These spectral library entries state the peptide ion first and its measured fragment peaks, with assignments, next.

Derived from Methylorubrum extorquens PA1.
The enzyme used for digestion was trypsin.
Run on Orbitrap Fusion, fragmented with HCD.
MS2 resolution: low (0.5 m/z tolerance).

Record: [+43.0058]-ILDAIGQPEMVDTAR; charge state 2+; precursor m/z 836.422
120.24 12%
129.08 23% = a1
136.24 11%
143.29 12%
157.10 28% = b1
185.16 14%
270.17 28% = b2
281.04 13%
300.20 26%
302.31 10%
342.17 10%
347.19 20% = y3
357.03 8%
367.15 11% = b3-H2O
379.10 11%
384.43 9%
385.09 85% = b3
386.21 14% = b3 isotope
413.27 10%
429.27 8%
456.20 100% = b4
462.21 16% = y4
504.45 12%
541.56 10%
559.08 9%
561.20 13% = y5
569.35 18% = b5
570.24 15%
591.60 14%
606.42 12%
658.47 11%
680.65 11%
707.65 15%
723.13 12%
740.59 11%
748.01 13%
779.14 8%
795.11 16%
813.17 19%
822.37 8%
823.74 12%
826.77 10%
828.21 12%
831.01 23%
832.49 17%
842.55 8%
898.30 17%
909.86 19%
918.44 68% = y8
919.54 15% = y8 isotope
922.01 16%
1027.57 20%
1028.80 12%
1032.42 10%
1042.39 8%
1046.75 15%
1067.51 12%
1074.25 8%
1086.57 9%
1103.61 49% = y10
1104.60 26% = y10 isotope
1129.11 18%
1165.86 12%
1216.77 8%
Confidence in the match: 0.90